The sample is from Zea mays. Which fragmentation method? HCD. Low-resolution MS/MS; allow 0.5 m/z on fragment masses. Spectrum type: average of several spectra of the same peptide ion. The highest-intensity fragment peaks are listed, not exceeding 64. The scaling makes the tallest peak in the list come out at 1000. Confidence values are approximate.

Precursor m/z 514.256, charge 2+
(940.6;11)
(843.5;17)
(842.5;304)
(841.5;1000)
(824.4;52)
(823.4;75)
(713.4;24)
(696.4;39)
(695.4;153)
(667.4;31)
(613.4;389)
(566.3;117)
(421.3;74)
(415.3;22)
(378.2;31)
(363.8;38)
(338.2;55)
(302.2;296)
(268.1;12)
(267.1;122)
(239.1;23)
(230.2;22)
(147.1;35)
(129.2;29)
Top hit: SVDLAEHEK
ID confidence: 99%
Mods: none
Marked peaks:
147.1	y1
613.4	y5
363.8	y6(2+)
841.5	y7
421.3	y7(2+)
940.6	y8
302.2	b3
415.3	b4
129.2	y1-H2O
823.4	y7-H2O
842.5	y7+i